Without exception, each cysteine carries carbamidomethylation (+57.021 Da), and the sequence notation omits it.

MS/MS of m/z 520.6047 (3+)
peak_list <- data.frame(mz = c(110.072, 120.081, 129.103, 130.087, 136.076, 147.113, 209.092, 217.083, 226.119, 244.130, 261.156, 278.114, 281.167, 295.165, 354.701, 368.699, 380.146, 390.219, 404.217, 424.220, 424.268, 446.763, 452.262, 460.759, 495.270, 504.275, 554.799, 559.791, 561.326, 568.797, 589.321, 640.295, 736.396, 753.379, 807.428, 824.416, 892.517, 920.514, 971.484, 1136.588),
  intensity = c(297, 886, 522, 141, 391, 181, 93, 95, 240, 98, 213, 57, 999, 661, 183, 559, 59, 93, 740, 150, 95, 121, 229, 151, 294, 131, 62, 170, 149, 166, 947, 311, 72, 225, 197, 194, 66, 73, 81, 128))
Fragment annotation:
- 147.113: y1 +K
- 261.156: y2 +N
- 424.220: y3 +Y
- 640.295: y5 +SE
- 753.379: y6 +I
- 824.416: y7 +A
- 971.484: y8 +F
- 452.262: b4
- 589.321: b5 +H
- 295.165: b5++
- 736.396: b6 +F
- 368.699: b6++
- 807.428: b7 +A
- 404.217: b7++
- 920.514: b8 +I
- 460.759: b8++
- 504.275: b9++ +S
- 1136.588: b10 +E
- 568.797: b10++
- 129.103: y1-H2O
- 130.087: y1-NH3
- 244.130: y2-NH3
- 495.270: b9-H2O++
- 559.791: b10-H2O++
- 424.268: a4
- 561.326: a5
- 892.517: a8
- 217.083: int. SE
- 278.114: int. YN
- 380.146: int. SEY
- 110.072: imm H
- 120.081: imm F
- 136.076: imm Y
Best match: (pyro)-QRALHFAISEYNK - very high
Modified residues: cyclisation to pyroglutamate on the N-terminus; Mass error: +1.9 ppm; Explained intensity: 83%

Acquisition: Source species: Homo sapiens. The sample: material: stimulated saliva; extract: LysC and trypsin digest; method: nano-LC C18 reversed phase, Q Exactive HF, top12 DDA HCD. Fragmentation technique: HCD.